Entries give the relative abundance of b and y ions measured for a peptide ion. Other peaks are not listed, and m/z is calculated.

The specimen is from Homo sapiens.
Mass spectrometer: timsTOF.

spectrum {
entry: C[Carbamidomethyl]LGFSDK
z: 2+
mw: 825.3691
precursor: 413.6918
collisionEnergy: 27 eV
1. 262.14 (39) y2
2. 331.14 (41) b3
3. 349.17 (94) y3
4. 496.24 (40) y4
5. 553.26 (100) y5
6. 666.35 (60) y6
}

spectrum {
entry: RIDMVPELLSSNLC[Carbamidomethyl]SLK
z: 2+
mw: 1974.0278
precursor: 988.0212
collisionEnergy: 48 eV
1. 347.23 (53) y3
2. 385.22 (39) b3
3. 507.26 (55) y4
4. 516.26 (38) b4
5. 615.33 (80) b5
6. 734.39 (100) y6
7. 821.42 (34) y7
8. 841.42 (51) b7
9. 954.51 (31) b8
10. 1021.53 (43) y9
11. 1067.59 (26) b9
12. 1134.62 (50) y10
13. 1241.66 (8) b11
14. 1355.70 (65) b12
15. 1468.78 (35) b13
}

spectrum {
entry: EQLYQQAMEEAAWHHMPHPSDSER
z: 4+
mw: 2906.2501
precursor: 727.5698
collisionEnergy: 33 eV
1. 258.11 (27) b2
2. 371.19 (54) b3
3. 462.71 (100) y8++
4. 534.26 (22) b4
5. 593.25 (5) y5
6. 596.76 (80) y10++
7. 665.29 (40) y11++
8. 690.31 (56) y6
9. 758.33 (43) y12++
10. 790.37 (34) b6
11. 861.41 (5) b7
12. 924.42 (27) y8
13. 958.41 (51) y16++
14. 1023.93 (27) y17++
15. 1040.95 (40) b17++
16. 1059.45 (51) y18++
17. 1121.49 (22) b9
18. 1123.48 (58) y19++
}

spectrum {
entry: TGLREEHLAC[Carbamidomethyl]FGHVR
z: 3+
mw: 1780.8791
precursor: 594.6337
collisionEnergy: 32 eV
1. 411.25 (34) y3
2. 412.21 (70) b7++
3. 428.26 (44) b4
4. 468.27 (73) y4
5. 468.75 (64) b8++
6. 504.27 (79) b9++
7. 548.78 (53) y9++
8. 557.30 (45) b5
9. 584.28 (85) b10++
10. 615.34 (42) y5
11. 686.33 (48) b12++
12. 686.35 (19) b6
13. 775.37 (100) y6
14. 823.41 (38) b7
15. 846.40 (45) y7
16. 959.49 (39) y8
}

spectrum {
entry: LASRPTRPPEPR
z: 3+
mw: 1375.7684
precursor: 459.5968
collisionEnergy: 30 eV
1. 272.17 (88) y2
2. 298.16 (53) y5++
3. 391.74 (100) b7++
4. 401.21 (28) y3
5. 426.74 (68) y7++
6. 428.26 (29) b4
7. 440.26 (33) b8++
8. 475.26 (66) y8++
9. 488.79 (11) b9++
10. 498.27 (38) y4
11. 553.31 (51) b10++
12. 553.31 (92) y9++
13. 595.32 (86) y5
14. 601.84 (63) b11++
15. 626.36 (54) b6
16. 632.35 (45) y11++
17. 782.46 (18) b7
18. 949.52 (30) y8
}

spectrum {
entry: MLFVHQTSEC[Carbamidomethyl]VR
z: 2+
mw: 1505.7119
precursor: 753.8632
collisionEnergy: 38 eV
1. 392.20 (83) b3
2. 491.27 (98) b4
3. 563.26 (25) y4
4. 628.33 (58) b5
5. 751.34 (67) y6
6. 756.39 (100) b6
7. 879.40 (40) y7
8. 1016.46 (66) y8
}